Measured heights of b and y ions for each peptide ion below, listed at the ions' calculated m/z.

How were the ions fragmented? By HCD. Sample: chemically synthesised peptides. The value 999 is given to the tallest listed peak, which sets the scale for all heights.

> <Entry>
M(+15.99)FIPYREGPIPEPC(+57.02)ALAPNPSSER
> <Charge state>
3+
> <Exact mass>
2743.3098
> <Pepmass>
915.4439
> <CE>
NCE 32
[175.119,169] "y1"
[295.111,418] "b2"
[408.195,467] "b3"
[575.278,163] "y5"
[649.812,284] "y12++"
[786.374,999] "y7"
[857.411,524] "y8"
[970.495,347] "y9"
[1041.532,243] "y10"
[1169.068,570] "y21++"
[1220.613,385] "b10"
[1225.610,135] "y22++"
[1298.616,479] "y12"
[1446.709,235] "b12"
[1524.711,181] "y14"
END

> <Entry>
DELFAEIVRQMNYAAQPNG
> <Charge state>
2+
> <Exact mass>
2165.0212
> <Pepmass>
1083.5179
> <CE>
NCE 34
[190.082,120] "y2"
[245.077,999] "b2"
[287.135,683] "y3"
[358.161,966] "b3"
[505.229,231] "b4"
[537.285,69] "b9++"
[576.266,219] "b5"
[601.314,265] "b10++"
[705.309,347] "b6"
[723.856,136] "b12++"
[805.388,552] "b13++"
[818.393,234] "b7"
[917.461,78] "b8"
[1073.563,310] "b9"
[1201.621,229] "b10"
[1332.662,280] "b11"
[1446.705,184] "b12"
END

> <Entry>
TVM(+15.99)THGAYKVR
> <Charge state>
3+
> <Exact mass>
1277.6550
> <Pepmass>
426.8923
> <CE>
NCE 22
[201.123,152] "b2"
[347.206,14] "y6++"
[348.159,12] "b3"
[402.282,14] "y3"
[415.735,40] "y7++"
[466.259,92] "y8++"
[539.777,999] "y9++"
[565.346,11] "y4"
[589.311,90] "y10++"
[693.404,20] "y6"
END

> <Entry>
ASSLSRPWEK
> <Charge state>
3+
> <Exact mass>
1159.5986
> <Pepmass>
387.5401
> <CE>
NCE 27
[147.113,317] "y1"
[159.076,248] "b2"
[246.108,9] "b3"
[276.155,85] "y2"
[358.198,15] "y5++"
[401.714,262] "y6++"
[458.256,316] "y7++"
[462.235,20] "y3"
[501.772,999] "y8++"
[545.288,876] "y9++"
[559.287,117] "y4"
[699.378,43] "b7"
[715.389,38] "y5"
[802.421,367] "y6"
[915.505,87] "y7"
[1002.537,14] "y8"
END

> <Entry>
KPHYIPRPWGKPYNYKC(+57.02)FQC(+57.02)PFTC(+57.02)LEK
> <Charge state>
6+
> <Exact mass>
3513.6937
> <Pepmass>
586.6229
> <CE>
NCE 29
[147.113,191] "y1"
[226.155,442] "b2"
[263.642,18] "b4++"
[275.139,49] "y4++"
[276.155,126] "y2"
[298.177,40] "b7+++"
[320.184,47] "b5++"
[325.663,89] "y5++"
[363.214,62] "b3"
[389.239,229] "y3"
[446.761,30] "b7++"
[447.723,385] "y7++"
[526.277,85] "b4"
[527.738,71] "y8++"
[549.270,519] "y4"
[633.334,155] "b15+++"
[650.318,999] "y5"
[778.398,89] "b18+++"
[797.386,200] "y6"
[874.428,45] "b20+++"
[894.439,590] "y7"
[1054.470,58] "y8"
END

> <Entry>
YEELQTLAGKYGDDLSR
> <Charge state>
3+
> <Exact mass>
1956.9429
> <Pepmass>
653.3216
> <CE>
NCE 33
[175.119,363] "y1"
[262.151,108] "y2"
[293.113,996] "b2"
[375.235,438] "y3"
[422.156,388] "b3"
[477.238,94] "y8++"
[490.262,410] "y4"
[505.749,163] "y9++"
[535.240,43] "b4"
[541.267,254] "y10++"
[597.809,184] "y11++"
[605.289,99] "y5"
[648.333,399] "y12++"
[648.827,244] "b11++"
[662.310,619] "y6"
[663.298,174] "b5"
[712.362,216] "y13++"
[764.346,45] "b6"
[768.904,268] "y14++"
[825.374,999] "y7"
[897.947,166] "y16++"
[953.469,190] "y8"
[1010.490,860] "y9"
[1081.527,922] "y10"
[1194.611,260] "y11"
[1295.659,246] "y12"
[1296.647,169] "b11"
END

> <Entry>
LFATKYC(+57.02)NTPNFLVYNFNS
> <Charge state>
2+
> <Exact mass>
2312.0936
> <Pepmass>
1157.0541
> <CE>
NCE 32
[220.093,724] "y2"
[261.160,921] "b2"
[332.197,483] "b3"
[367.161,691] "y3"
[433.245,393] "b4"
[481.204,367] "y4"
[561.340,167] "b5"
[644.267,444] "y5"
[655.814,428] "b11++"
[724.403,674] "b6"
[729.348,936] "b12++"
[785.890,287] "b13++"
[856.420,123] "y7"
[884.433,436] "b7"
[998.476,517] "b8"
[1047.511,143] "b17++"
[1099.524,999] "b9"
[1100.512,439] "y18++"
[1214.584,164] "y10"
[1310.620,292] "b11"
[1457.688,161] "b12"
[1570.772,262] "b13"
[1669.841,145] "b14"
END